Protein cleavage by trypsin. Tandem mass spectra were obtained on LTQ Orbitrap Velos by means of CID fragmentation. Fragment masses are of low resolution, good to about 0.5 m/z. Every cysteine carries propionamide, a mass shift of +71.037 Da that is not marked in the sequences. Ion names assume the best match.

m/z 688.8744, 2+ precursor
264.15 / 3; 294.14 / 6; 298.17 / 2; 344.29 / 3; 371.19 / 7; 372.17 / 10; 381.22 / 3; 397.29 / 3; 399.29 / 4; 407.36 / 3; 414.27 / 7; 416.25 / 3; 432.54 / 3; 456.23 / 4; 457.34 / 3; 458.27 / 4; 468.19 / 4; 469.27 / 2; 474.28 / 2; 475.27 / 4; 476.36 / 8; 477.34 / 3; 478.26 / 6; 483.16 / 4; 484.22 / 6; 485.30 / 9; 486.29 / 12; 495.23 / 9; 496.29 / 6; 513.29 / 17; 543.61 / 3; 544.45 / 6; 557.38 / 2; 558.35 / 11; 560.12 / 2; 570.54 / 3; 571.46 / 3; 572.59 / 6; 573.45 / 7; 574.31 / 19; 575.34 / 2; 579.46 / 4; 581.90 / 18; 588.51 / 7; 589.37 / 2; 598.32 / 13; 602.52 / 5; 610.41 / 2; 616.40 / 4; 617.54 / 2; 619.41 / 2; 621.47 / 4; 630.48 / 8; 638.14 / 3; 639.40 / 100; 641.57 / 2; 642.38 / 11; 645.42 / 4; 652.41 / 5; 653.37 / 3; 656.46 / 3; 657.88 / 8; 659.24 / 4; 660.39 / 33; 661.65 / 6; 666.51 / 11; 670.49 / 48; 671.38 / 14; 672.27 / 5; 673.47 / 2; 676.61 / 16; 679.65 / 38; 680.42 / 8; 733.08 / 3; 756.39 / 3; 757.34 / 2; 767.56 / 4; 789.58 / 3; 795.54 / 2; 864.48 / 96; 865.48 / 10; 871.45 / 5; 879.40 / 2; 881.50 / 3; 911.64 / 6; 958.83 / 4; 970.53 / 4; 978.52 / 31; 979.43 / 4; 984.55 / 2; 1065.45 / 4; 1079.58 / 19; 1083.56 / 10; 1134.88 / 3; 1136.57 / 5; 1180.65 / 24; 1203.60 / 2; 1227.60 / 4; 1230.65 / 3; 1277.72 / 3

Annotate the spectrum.
* 294.14 = y2+ +FK
* 407.36 = y3+ +I
* 478.26 = y4+ +A
* 579.46 = y5+ +T
* 666.51 = y6+ +S
* 864.48 = y8+ +PT
* 978.52 = y9+ +N
* 1079.58 = y10+ +T
* 1180.65 = y11+ +T
* 1277.72 = y12+ +P
* 639.40 = y12++
* 298.17 = b3+ +VPT
* 399.29 = b4+ +T
* 513.29 = b5+ +N
* 610.41 = b6+ +P
* 970.53 = b10+
* 1083.56 = b11+ +I
* 1230.65 = b12+ +F
* 581.90 = y11-H2O++
* 630.48 = y12-H2O++
* 381.22 = b4-H2O+
* 495.23 = b5-H2O+
* 881.50 = b9-H2O+
* 371.19 = a4+
* 485.30 = a5+
* 871.45 = a9+
* 679.65 = prec-H2O++
* 865.48 = y8+ iso1
* 979.43 = y9+ iso1

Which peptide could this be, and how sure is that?
- VPTTNPTSTAIFK | very strong, 99%

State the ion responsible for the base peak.
What appears at m/z 639.40 is y12++, namely the last 12 residues (PTTNPTSTAIFK), charge 2+.